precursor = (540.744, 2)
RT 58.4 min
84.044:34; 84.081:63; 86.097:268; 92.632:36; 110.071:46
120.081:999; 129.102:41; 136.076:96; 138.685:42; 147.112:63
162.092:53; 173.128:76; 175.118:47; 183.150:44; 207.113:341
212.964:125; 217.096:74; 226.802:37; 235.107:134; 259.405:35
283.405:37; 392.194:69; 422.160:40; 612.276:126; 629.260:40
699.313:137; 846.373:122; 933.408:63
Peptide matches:
  FSFSGYNMK, 0.99
PTMs: none; Calculated monoisotopic mass: 1079.4746 Da; Explained intensity: 71%; Bonds covered: 6 of 8; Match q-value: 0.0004; Protein match: Carbonic anhydrase 4 (CA4, Q95323); Residues: 70-78; Species: Bos taurus; Precursor neutral mass: 1079.473 Da; Order not shown by the fragments: G5-Y6, N7-M8
Annotated peaks: 147.112 y1; 392.194 y3; 612.276 y5; 699.313 y6; 846.373 y7; 933.408 y8; 235.107 b2; 129.102 y1-18; 217.096 b2-18; 207.113 a2; 84.081 imm(K-17); 120.081 imm(F); 136.076 imm(Y)

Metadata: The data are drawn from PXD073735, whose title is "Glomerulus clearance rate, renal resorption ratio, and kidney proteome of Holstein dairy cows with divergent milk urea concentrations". The sample material stems from Bos taurus. Conditions of this sample: strain: German Holstein; material: kidney cortex and medulla; medium: total mixed ration, 15% crude protein. Digest: trypsin. MS instrument: Q Exactive HF.